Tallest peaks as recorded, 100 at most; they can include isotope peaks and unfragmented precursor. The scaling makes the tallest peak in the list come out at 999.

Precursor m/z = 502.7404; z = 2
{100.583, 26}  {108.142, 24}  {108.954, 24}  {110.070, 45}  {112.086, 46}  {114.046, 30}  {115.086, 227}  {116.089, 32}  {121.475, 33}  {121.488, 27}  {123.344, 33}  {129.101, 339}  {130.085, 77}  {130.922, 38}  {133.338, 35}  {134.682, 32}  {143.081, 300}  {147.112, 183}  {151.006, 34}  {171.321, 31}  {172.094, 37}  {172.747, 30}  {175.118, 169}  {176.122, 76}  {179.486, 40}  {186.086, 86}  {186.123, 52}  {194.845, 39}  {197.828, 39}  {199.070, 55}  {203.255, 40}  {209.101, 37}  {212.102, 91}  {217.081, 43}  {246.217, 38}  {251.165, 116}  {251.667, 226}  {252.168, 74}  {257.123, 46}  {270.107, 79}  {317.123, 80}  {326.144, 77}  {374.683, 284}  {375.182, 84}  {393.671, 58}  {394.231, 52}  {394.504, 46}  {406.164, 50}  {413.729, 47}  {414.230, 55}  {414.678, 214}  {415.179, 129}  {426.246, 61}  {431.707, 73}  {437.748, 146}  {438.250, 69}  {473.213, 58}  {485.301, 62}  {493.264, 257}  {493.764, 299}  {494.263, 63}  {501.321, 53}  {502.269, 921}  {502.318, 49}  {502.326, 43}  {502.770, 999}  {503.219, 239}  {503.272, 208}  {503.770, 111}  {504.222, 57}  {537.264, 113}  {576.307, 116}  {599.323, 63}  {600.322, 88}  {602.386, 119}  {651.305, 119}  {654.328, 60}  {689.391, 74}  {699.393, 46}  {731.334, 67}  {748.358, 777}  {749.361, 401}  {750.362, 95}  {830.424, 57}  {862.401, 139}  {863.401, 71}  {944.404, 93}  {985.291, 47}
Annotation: 147.112 -> y(1) | 537.264 -> y(4) | 651.305 -> y(5) | 748.358 -> y(6) | 374.683 -> y(6) 2+ | 862.401 -> y(7) | 431.707 -> y(7) 2+ | 143.081 -> b(2) | 257.123 -> b(3) | 129.101 -> y(1)-H2O | 130.085 -> y(1)-NH3 | 731.334 -> y(6)-NH3 | 115.086 -> a(2) | 326.144 -> NPN internal | 473.213 -> PNNF internal | 116.089 -> a(2) 13C | 375.182 -> y(6) 2+ 13C | 749.361 -> y(6) 13C | 750.362 -> y(6) 13C2 | 863.401 -> y(7) 13C
Peptide: AANPNNFEK
Assignment confidence: 0.99
Other candidates: n/a
Mods: none
Elemental formula: C43H65N13O15
Backbone bonds with an ion: 5 of 8
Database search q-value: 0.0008
Protein's organism: Flavobacterium johnsoniae
Measured neutral mass: 1003.466 Da
Residues the ladder does not order: N6-E8

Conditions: Taxonomy: Flavobacterium johnsoniae UW101. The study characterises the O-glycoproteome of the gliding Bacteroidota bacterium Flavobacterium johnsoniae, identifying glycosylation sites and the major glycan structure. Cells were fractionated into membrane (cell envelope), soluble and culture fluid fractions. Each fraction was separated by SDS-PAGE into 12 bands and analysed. The sample: strain: UW101; material: soluble fraction; extract: SDS-PAGE gel bands, trypsin digest. The protease here was trypsin. Data acquired on Orbitrap Fusion Lumos.